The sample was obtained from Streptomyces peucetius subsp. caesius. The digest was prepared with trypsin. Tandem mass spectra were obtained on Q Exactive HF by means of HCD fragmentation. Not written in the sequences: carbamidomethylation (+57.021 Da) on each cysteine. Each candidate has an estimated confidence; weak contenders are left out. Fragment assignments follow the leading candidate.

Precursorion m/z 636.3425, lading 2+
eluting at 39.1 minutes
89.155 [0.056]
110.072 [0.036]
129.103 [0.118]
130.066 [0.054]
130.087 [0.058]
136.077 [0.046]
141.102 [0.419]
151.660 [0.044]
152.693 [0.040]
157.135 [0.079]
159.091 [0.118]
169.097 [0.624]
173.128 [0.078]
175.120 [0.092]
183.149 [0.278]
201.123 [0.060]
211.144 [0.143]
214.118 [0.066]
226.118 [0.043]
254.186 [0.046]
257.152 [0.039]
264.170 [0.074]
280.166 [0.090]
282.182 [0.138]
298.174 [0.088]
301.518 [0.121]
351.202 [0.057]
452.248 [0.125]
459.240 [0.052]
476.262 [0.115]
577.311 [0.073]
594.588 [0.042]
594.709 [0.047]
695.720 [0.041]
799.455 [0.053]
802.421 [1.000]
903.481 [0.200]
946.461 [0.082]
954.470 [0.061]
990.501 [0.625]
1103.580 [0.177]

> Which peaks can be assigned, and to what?
* 141.102 = a2
* 169.097 = b2
* 173.128 = int. IS-28
* 175.120 = y1
* 183.149 = int. PI-28
* 201.123 = int. IS
* 211.144 = int. PI
* 226.118 = int. PQ
* 254.186 = a3
* 264.170 = b3-18
* 280.166 = int. PIS-18
* 282.182 = b3
* 298.174 = int. PIS
* 351.202 = b4-18
* 452.248 = b5-18
* 459.240 = y4-17
* 476.262 = y4
* 577.311 = y5
* 802.421 = y7
* 990.501 = y9
* 1103.580 = y10

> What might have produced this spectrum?
APISTPQTPFGR (confidence 99%)

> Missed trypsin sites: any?
Count: 0.

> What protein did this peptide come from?
4-hydroxy-tetrahydrodipicolinate synthase (dapA, A0ABY6ICP1), residues 2 to 13.

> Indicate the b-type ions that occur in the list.
b2 and b3.

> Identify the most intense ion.
m/z 802.421, ion y7, the last 7 residues (PQTPFGR), charge 1+.